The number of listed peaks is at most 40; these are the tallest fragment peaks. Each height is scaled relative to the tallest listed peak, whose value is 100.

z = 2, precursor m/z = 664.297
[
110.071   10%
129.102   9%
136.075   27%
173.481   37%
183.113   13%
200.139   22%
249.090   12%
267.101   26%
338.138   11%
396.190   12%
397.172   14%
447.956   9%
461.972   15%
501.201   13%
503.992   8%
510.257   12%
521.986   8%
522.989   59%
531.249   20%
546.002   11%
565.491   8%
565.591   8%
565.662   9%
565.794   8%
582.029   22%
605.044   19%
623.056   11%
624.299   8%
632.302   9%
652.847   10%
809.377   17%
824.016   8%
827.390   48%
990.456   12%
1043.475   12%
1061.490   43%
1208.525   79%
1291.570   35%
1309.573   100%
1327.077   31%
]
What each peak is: immonium Y (136.075); a2 (200.139); y2-H2O (249.090); y2 (267.101); y3 (338.138); b4-H2O (396.190); b4-NH3 (397.172); y4 (501.201); b5-NH3 (510.257); b6-H2O (624.299); b8-H2O (809.377); b8 (827.390); b9 (990.456); b10-H2O (1043.475); b10 (1061.490); b11 (1208.525)
Interpretation: QVADIDGQYAM[Oxidation]T [90%]
Modifications: oxidation on M11 | Intensity explained: 44% | Backbone bonds with an ion: 4 of 11 | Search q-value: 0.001 | Order not shown by the fragments: Q1-Q8

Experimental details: The sample is from Homo sapiens. Recorded for this sample: run type: fraction series; strain: SK-N-MC expressing HLA-A*02:01; material: cells; health: Ewing sarcoma; treatment: untreated; extract: HLA class I peptides (bb7.2 immunoprecipitation); fraction: 5. The peptides were analyzed without enzymatic digestion. Spectrometer: Orbitrap Fusion.